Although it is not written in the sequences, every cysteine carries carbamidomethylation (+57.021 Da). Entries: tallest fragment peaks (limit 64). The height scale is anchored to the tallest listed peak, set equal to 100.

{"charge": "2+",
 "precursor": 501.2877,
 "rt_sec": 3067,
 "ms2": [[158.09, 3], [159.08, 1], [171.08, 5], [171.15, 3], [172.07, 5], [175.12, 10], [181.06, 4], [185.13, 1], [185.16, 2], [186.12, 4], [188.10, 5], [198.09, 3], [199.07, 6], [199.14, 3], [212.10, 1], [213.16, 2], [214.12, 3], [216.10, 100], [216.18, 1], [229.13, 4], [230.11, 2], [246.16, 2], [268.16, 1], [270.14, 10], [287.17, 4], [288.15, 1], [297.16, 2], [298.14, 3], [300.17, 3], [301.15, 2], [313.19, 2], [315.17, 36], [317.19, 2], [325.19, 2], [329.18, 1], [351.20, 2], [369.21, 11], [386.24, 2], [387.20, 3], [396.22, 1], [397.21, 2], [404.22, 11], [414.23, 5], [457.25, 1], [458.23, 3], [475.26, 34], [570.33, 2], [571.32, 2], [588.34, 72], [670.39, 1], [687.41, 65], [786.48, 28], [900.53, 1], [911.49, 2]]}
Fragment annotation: [(175.12, "y1"), (246.16, "y2"), (317.19, "y3"), (404.22, "y4"), (475.26, "y5"), (588.34, "y6"), (687.41, "y7"), (786.48, "y8"), (900.53, "y9"), (216.10, "b2"), (315.17, "b3"), (414.23, "b4"), (158.09, "y1-NH3"), (229.13, "y2-NH3"), (300.17, "y3-NH3"), (387.20, "y4-NH3"), (457.25, "y5-H2O"), (458.23, "y5-NH3"), (570.33, "y6-H2O"), (571.32, "y6-NH3"), (670.39, "y7-NH3"), (198.09, "b2-H2O"), (199.07, "b2-NH3"), (297.16, "b3-H2O"), (298.14, "b3-NH3"), (396.22, "b4-H2O"), (397.21, "b4-NH3"), (188.10, "a2"), (287.17, "a3"), (159.08, "int AS"), (171.15, "int VV-CO"), (185.13, "int IA"), (185.16, "int VI-CO"), (186.12, "int NV-CO"), (199.14, "int VV"), (212.10, "int ASA-H2O"), (213.16, "int VI"), (214.12, "int NV"), (230.11, "int ASA"), (301.15, "int ASAA"), (313.19, "int NVV")]
Rank 1: TNVVIASAAR
Estimated confidence: almost certain, 99%
Next best: none close
Modifications: none
Precursor error: -5.7 ppm
Intensity explained: 91%
Backbone bonds with an ion: 9 of 9

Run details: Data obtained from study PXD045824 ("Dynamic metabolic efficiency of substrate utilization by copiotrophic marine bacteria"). Organisms in this study: Alteromonas macleodii and Ruegeria pomeroyi DSS-3. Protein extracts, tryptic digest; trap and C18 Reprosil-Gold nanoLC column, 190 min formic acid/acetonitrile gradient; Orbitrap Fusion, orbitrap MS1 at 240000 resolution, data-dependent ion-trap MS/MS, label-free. Recorded for this sample: strain: DSS-3; material: cells; medium: acetate. The protease here was trypsin. For these measurements the instrument was Orbitrap Fusion.